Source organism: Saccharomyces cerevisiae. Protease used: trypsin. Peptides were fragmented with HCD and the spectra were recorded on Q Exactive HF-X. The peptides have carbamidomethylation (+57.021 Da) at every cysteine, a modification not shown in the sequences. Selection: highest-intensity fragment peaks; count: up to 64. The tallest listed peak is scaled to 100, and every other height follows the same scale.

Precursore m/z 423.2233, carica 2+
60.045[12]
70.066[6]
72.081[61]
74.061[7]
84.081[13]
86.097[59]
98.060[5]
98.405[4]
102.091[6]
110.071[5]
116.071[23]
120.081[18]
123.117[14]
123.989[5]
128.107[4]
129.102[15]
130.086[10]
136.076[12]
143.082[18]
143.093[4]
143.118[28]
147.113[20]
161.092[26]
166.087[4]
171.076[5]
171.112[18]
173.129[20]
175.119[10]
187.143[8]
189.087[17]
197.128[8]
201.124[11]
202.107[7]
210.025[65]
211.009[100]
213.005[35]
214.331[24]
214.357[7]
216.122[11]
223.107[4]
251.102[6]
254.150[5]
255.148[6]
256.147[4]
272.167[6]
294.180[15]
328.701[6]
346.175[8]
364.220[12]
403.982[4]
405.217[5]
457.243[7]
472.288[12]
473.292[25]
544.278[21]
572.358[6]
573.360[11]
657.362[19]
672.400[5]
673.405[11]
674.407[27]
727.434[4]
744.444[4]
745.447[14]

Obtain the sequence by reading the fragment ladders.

Neutral precursor mass: 844.432 Da, from m/z 423.2233 at charge 2+.

y-ion ladder, read starting at the C-terminus, from H2O plus a proton (19.018):
y1 147.113: +128.095 = K
y2 294.180: +147.067 = F
y3 457.243: +163.063 = Y
y4 544.278: +87.035 = S
y5 657.362: +113.084 = L/I
How far from the last y ion to MH+? 188.08 = a gap, perhaps G + M, or S + T

Together the steps give [gap 188.08]LSYFK, with each open stretch written as its mass. I and L are not distinguished.

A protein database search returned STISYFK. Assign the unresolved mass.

188.08 = ST (calculated 188.080)
Total: 844.433 Da calculated, 844.432 Da from the precursor.

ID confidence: very high
Assigned peaks:
147.11 y_1
294.18 y_2
457.24 y_3
544.28 y_4
657.36 y_5
189.09 b_2
129.10 y_1-H2O
130.09 y_1-NH3
171.08 b_2-H2O
60.05 a_1
161.09 a_2
74.06 imm. T
84.08 imm. K-NH3
86.10 imm. L/I
120.08 imm. F
136.08 imm. Y